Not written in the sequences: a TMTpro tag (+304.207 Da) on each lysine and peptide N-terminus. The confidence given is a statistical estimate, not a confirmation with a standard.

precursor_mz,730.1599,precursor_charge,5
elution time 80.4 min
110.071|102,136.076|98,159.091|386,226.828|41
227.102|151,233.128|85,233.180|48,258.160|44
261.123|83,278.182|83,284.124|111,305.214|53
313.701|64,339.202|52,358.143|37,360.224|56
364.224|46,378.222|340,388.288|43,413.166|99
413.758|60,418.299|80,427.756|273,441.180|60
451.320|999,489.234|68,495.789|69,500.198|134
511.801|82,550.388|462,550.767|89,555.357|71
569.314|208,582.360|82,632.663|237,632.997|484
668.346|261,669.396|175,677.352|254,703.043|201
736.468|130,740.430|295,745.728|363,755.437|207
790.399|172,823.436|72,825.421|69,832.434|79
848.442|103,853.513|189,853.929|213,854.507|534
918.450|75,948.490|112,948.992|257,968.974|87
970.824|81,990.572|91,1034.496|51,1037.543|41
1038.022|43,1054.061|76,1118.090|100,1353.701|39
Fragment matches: 451.320 [y1]; 582.360 [y2]; 669.396 [y3]; 740.430 [y4]; 853.513 [y5]; 990.572 [y6]; 495.789 [y6 2+]; 825.421 [y11 2+]; 853.929 [y12 2+]; 918.450 [y13 2+]; 968.974 [y14 2+]; 1034.496 [y15 2+]; 418.299 [b1]; 555.357 [b2]; 278.182 [b2 2+]; 313.701 [b3 2+]; 755.437 [b4]; 378.222 [b4 2+]; 854.507 [b5]; 427.756 [b5 2+]; 511.801 [b7 2+]; 569.314 [b8 2+]; 1353.701 [b10]; 677.352 [b10 2+]; 790.399 [b12 2+]; 668.346 [b10-H2O 2+]; 227.102 [int. PE]; 284.124 [int. PAD]; 358.143 [int. PEM]; 413.166 [int. PADE]; 500.198 [int. PADES]; 110.071 [Imm-H]; 136.076 [Imm-Y]; 305.214 [intact tag]
First choice: IHAEVPADESPEMTEGYEGFYHLASMK (near certain)
Elemental formula: C150[13C]14H246N34[15N]4O51S2; Theoretical neutral mass: 3645.7617 Da; Mass error: +0.4 ppm; Share of listed intensity explained: 59%; Backbone bonds with an ion: 19 of 26; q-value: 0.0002; Residues the ladder does not order: P6-A7, E9-S10, P11-E12, Y17-Y21

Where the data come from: Proteins were cut into peptides with trypsin. Acquisition instrument: Orbitrap Fusion Lumos.